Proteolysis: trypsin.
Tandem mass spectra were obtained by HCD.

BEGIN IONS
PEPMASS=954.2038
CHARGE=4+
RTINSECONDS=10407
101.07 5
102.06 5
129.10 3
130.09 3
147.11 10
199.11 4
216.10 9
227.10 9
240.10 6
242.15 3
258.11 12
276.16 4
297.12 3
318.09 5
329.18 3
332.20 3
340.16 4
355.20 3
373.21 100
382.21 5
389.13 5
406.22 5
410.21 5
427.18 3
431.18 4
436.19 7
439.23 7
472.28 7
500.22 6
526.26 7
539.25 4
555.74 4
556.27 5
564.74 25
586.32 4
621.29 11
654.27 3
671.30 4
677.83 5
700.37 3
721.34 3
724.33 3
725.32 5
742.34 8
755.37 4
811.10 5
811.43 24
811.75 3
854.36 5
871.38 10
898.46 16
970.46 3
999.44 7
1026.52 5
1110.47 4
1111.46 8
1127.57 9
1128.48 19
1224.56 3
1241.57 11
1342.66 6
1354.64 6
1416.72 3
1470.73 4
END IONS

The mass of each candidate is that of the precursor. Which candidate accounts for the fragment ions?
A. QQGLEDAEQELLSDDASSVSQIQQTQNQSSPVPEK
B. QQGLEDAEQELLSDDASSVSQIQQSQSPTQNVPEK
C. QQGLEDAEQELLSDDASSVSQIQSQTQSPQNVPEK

Answer: C, QQGLEDAEQELLSDDASSVSQIQSQTQSPQNVPEK.

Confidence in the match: 0.99
Ions assigned:
147.11  y1
276.16  y2
373.21  y3
472.28  y4
586.32  y5
811.43  y7
406.22  y7^2+
898.46  y8
1026.52  y9
1127.57  y10
1342.66  y12
1470.73  y13
556.27  b5
671.30  b6
742.34  b7
871.38  b8
999.44  b9
1128.48  b10
1241.57  b11
1354.64  b12
129.10  y1-H2O
130.09  y1-NH3
355.20  y3-H2O
240.10  b2-NH3
297.12  b3-NH3
410.21  b4-NH3
539.25  b5-NH3
654.27  b6-NH3
724.33  b7-H2O
725.32  b7-NH3
1110.47  b10-H2O
1111.46  b10-NH3
101.07  a1
199.11  int PE-CO
216.10  int SQ
227.10  int PE
242.15  int QI
258.11  int EQ
318.09  int SDD
329.18  int SQI
340.16  int PQN
389.13  int SDDA
431.18  int LSDD
439.23  int PQNV
102.06  E immonium